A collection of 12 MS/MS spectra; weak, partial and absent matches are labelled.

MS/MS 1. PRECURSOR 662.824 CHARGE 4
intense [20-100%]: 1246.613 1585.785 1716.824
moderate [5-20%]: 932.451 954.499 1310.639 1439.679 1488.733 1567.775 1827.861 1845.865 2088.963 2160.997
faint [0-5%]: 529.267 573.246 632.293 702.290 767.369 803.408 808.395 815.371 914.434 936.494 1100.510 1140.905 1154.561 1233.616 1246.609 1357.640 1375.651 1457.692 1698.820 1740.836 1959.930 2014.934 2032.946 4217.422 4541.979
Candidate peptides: {"LVEFAGWEMPLEYEGINKEHEK": "strong, 90%"}
Ions assigned: 529.267: y13^3; 632.293: PLEYE internal; 767.369: y6-NH3; 803.408: b7; 914.434: b8-H2O; 932.451: b8; 936.494: y8-H2O; 954.499: y8; 1246.609: y10; 1357.640: y11-H2O; 1375.651: y11; 1488.733: y12; 1567.775: y13-H2O; 1585.785: y13; 1698.820: y14-H2O; 1716.824: y14; 1827.861: y15-H2O; 1845.865: y15; 2014.934: y16-NH3; 2088.963: y17

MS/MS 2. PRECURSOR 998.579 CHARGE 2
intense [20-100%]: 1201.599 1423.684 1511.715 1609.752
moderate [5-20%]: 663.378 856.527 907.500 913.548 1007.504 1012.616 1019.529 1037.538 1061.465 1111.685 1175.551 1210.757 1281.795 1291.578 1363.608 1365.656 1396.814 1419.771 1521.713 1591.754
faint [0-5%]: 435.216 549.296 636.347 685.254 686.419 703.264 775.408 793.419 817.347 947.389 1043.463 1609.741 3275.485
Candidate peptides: {"ALSGTAVDAVVVGGIGQGAIIK": "strong, 90%"}
Ions assigned: 686.419: y7; 856.527: y9; 913.548: y10; 1012.616: y11; 1111.685: y12; 1210.757: y13; 1281.795: y14; 1396.814: y15

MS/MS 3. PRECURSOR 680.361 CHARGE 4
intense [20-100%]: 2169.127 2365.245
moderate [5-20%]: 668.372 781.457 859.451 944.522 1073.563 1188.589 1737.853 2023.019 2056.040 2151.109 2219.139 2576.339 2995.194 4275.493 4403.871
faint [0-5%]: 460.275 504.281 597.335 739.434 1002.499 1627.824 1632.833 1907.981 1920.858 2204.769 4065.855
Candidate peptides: {"AAPNPVLSTLQYFKDEYIAHVVDK": "strong, 90%"}
Ions assigned: 460.275: y4; 597.335: y5; 668.372: y6; 781.457: y7; 859.451: y22^3; 944.522: y8; 1073.563: y9; 1188.589: y10; 1737.853: y14-NH3; 2056.040: y17; 2151.109: y18-H2O; 2169.127: y18; 2365.245: y20; 2576.339: y22

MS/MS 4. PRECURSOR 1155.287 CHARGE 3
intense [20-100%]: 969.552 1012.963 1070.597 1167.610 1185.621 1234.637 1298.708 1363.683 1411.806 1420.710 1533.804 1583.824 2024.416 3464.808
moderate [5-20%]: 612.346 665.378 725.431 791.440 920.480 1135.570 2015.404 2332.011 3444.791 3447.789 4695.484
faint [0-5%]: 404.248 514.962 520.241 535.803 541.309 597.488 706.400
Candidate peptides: {"VVVNEHLETNVEGIYAIGDIIDTPFLAHVASK": "very strong, 99%"}
Ions assigned: 404.248: y4; 535.803: y10^2; 541.309: y5; 612.346: y6; 665.378: PFLAHV internal; 706.400: y13^2; 725.431: y7; 791.440: b7; 920.480: b8; 969.552: y9; 1070.597: y10; 1135.570: b10; 1167.610: y11-H2O; 1185.621: y11; 1234.637: b11; 1298.708: y12; 1363.683: b12; 1411.806: y13; 1420.710: b13; 1533.804: b14; 1583.824: y15

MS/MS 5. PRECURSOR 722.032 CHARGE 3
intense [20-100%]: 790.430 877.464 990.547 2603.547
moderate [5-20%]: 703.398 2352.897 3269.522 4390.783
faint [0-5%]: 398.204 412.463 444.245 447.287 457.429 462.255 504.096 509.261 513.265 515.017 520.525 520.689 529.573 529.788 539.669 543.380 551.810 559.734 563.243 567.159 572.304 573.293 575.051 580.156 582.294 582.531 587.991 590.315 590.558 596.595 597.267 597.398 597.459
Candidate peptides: {"EKVNSLQDEMISSIQESVK": "strong, 90%"}
Ions assigned: 444.245: y4-H2O; 462.255: y4; 572.304: y5-H2O; 573.293: y5-NH3; 590.315: y5; 703.398: y6; 790.430: y7; 877.464: y8; 990.547: y9

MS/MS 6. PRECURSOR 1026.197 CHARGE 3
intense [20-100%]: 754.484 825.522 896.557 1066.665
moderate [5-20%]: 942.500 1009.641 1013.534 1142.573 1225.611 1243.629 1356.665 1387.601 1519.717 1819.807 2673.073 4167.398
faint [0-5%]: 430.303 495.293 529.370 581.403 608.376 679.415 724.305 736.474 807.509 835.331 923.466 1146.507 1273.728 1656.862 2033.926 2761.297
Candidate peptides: {"IIQLLDDMAETM(ox)YDADGVGLAAPQVGILK": "strong, 90%"}
Ions assigned: 430.303: y4; 495.293: PQVGI internal; 529.370: y5; 581.403: b5; 608.376: PQVGIL internal; 754.484: y7; 825.522: y8; 896.557: y9; 942.500: b8; 1009.641: y10; 1013.534: b9; 1066.665: y11; 1142.573: b10; 1225.611: b11-H2O; 1243.629: b11

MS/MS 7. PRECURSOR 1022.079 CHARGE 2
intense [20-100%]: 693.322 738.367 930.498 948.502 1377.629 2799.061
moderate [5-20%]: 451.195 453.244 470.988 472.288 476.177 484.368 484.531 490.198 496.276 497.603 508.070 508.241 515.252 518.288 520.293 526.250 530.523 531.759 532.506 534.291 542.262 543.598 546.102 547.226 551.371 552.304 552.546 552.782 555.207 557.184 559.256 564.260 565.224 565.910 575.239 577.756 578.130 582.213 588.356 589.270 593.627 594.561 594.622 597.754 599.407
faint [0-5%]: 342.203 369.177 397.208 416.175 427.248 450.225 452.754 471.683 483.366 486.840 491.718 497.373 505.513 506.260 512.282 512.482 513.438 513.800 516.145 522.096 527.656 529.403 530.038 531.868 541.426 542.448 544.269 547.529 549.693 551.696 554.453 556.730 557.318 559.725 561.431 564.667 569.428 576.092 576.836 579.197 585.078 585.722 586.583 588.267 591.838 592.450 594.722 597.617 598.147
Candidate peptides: {"AQDIILEALKPLGEEYLK": "weak, 60%"}
Ions assigned: 342.203: DII internal; 397.208: PLGE internal; 526.250: PLGEE internal; 534.291: y4-H2O; 552.304: y4; 738.367: y6; 930.498: y8-H2O; 948.502: y8

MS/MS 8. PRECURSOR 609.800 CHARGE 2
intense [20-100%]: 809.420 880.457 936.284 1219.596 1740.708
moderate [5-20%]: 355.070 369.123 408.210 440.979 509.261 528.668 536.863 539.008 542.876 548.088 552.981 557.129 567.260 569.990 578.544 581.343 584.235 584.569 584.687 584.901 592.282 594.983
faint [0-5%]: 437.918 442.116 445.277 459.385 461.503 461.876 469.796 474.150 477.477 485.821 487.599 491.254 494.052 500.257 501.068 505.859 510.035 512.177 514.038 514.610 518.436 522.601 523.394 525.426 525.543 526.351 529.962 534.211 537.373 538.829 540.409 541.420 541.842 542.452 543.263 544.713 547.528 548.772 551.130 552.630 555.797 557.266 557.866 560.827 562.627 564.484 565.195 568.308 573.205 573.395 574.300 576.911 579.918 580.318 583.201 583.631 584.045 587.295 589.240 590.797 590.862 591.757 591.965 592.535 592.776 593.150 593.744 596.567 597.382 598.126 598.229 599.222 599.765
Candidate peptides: {"SNHASNYANLK": "strong, 90%"}
Ions assigned: 445.277: y4; 500.257: y9-H2O^2; 509.261: y9^2; 557.266: y10-H2O^2; 809.420: y7; 880.457: y8

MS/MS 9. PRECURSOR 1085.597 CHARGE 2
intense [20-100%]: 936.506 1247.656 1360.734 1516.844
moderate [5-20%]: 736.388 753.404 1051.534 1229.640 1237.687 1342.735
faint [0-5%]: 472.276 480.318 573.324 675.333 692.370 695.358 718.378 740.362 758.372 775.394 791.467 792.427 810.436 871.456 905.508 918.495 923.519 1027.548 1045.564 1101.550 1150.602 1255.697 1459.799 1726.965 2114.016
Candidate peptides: {"TENVPIGVLPVDSIYTPVEK": "very strong, 99%"}
Ions assigned: 472.276: y4; 480.318: PIGVL internal; 573.324: y5; 675.333: PVDSIY internal; 718.378: y6-H2O; 736.388: y6; 792.427: b8-H2O; 810.436: b8; 905.508: b9-H2O; 918.495: y8-H2O; 923.519: b9; 936.506: y8; 1051.534: y9; 1150.602: y10; 1229.640: y11-H2O; 1247.656: y11; 1342.735: y12-H2O; 1360.734: y12; 1459.799: y13; 1726.965: y16

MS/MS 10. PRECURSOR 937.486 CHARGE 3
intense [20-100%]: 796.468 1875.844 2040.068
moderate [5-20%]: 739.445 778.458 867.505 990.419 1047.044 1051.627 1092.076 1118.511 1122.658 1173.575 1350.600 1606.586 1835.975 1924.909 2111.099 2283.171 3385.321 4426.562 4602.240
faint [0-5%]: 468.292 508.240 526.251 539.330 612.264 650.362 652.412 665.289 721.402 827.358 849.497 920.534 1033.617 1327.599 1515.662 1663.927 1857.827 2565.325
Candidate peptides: {"GTSPANTAAGFGDHYAGLALAAGSLAALHK": "strong, 90%"}
Ions assigned: 468.292: y4; 539.330: y5; 612.264: b7-NH3; 652.412: y6; 739.445: y7; 778.458: y8-H2O; 796.468: y8; 849.497: y9-H2O; 867.505: y9; 920.534: y10-H2O; 1033.617: y11-H2O; 1047.044: y22-H2O^2; 1051.627: y11; 1122.658: y12; 1663.927: y17; 1835.975: y19; 2040.068: y21; 2111.099: y22; 2283.171: y24; 2565.325: y27

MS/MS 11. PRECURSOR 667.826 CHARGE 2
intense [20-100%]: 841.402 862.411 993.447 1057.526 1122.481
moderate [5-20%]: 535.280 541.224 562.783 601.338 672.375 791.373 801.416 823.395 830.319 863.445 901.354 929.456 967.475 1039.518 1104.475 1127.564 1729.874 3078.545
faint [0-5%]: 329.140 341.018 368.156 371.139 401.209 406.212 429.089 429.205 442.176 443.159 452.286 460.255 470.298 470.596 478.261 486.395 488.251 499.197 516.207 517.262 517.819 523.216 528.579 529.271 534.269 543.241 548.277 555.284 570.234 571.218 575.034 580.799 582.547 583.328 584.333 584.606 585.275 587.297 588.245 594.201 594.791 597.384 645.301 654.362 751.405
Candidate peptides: {"LVEMAEQQMAGK": "very strong, 99%"}
Ions assigned: 406.212: y4; 534.269: y5; 645.301: y6-NH3; 791.373: y7; 862.411: y8; 993.447: y9; 1104.475: y10-H2O; 1122.481: y10

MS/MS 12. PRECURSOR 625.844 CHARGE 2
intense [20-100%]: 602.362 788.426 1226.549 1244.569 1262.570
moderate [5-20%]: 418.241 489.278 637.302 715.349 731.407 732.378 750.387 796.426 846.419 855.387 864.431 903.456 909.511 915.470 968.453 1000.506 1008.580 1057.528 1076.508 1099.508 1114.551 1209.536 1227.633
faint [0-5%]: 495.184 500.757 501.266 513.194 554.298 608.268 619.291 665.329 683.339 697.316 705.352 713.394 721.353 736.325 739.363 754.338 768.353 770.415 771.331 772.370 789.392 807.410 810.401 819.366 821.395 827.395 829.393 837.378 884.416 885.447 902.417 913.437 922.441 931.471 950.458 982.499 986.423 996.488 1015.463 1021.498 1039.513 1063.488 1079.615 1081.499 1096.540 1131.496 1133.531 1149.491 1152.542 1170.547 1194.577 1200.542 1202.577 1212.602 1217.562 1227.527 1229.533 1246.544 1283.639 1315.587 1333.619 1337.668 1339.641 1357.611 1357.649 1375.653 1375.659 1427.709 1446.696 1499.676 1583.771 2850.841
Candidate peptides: {"GNAVLLEPYFK": "strong, 90%"}
Ions assigned: 554.298: y4; 665.329: y5-H2O; 683.339: y5; 796.426: y6; 909.511: y7; 1008.580: y8; 1079.615: y9

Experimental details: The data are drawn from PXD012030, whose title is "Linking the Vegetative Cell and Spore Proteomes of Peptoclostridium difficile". The sample derives from Clostridioides difficile 630. Bead-beating lysis, reduction/alkylation, Lys-C/trypsin digestion, C18 desalting, ZIC-HILIC fractionation into 10 fractions; nanoLC C18 (120 min gradient) on Apex Ultra 7 T FT-ICR, data-dependent MS/MS; 15N metabolic labelling of vegetative cells. The sample: strain: 630; method: 15N metabolic labelling; ZIC-HILIC fractionation; nanoLC FT-ICR MS/MS. Proteolysis was carried out with trypsin.